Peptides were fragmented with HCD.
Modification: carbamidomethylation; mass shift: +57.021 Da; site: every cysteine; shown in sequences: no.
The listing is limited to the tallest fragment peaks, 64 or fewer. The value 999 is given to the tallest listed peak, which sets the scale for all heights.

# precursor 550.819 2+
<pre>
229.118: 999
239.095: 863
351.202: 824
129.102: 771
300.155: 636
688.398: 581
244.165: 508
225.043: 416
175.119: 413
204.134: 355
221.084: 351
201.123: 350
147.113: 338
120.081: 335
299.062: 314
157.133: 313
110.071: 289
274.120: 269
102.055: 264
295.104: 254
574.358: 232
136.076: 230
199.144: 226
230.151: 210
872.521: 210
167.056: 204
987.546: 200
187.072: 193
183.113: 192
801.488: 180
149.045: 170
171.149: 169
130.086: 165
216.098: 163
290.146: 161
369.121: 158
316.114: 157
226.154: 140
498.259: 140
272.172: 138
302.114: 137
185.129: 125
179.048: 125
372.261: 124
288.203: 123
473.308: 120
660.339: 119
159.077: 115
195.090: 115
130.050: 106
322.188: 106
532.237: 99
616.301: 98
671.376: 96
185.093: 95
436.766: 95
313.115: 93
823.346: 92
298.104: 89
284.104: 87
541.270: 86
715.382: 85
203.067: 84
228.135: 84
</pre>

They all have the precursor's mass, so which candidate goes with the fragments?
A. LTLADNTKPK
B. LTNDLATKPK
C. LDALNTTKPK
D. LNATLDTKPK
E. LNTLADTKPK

The peptide is LDALNTTKPK (C). The matched b and y ions number 5 for A, 5 for B, 12 for C, 6 for D and 6 for E.

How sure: secure, 99%
What each peak is: [(129.102, "y1-H2O"), (130.086, "y1-NH3"), (147.113, "y1"), (201.123, "a2"), (226.154, "y2-H2O"), (229.118, "b2"), (244.165, "y2"), (300.155, "b3"), (372.261, "y3"), (436.766, "y8++"), (473.308, "y4"), (574.358, "y5"), (671.376, "y6-NH3"), (688.398, "y6"), (801.488, "y7"), (872.521, "y8"), (987.546, "y9")]